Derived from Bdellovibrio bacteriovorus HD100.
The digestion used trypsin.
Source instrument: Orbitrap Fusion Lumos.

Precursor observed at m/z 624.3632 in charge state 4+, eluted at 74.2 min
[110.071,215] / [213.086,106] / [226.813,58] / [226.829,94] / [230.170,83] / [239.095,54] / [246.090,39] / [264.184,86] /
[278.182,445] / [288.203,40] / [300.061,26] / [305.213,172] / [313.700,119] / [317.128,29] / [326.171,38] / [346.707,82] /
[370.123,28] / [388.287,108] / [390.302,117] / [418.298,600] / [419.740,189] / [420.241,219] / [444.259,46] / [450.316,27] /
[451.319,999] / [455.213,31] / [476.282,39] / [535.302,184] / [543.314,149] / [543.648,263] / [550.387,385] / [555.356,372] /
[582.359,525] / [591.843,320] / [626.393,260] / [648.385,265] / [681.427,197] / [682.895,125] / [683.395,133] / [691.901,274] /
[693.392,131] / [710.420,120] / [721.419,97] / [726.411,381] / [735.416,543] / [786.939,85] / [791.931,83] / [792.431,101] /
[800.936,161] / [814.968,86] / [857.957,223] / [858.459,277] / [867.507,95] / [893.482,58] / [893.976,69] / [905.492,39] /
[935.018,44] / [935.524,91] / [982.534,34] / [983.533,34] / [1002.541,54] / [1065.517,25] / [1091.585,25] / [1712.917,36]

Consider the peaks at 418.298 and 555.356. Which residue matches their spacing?
The gap equals 137.058 and corresponds to histidine (H), which has a residue mass of 137.059.

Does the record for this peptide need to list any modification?
Yes. Modification list: a TMTpro tag on the N-terminus, a TMTpro tag on K8 and a TMTpro tag on K13.

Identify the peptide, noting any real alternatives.
(tmtpro)-IHAPDLEK(tmtpro)DWMVK(tmtpro) [high, 99%]

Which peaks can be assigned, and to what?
{"110.071": "immonium H", "213.086": "internal-PD", "278.182": "b2++", "305.213": "intact tag", "313.700": "b3++", "326.171": "internal-PDL", "390.302": "a1", "418.298": "b1", "419.740": "b5++", "451.319": "y1", "455.213": "internal-PDLE", "476.282": "b6++", "543.314": "b9+++", "543.648": "b9+++ isotope", "550.387": "y2", "555.356": "b2", "626.393": "b3", "681.427": "y3", "867.507": "y4", "935.018": "y10++", "935.524": "y10++ isotope", "982.534": "y5", "983.533": "y5 isotope", "1002.541": "internal-PDLEK(tmtpro)D"}

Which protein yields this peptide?
Acyl-CoA desaturase (Bd3068, Q6MIT0), residues 133 to 145.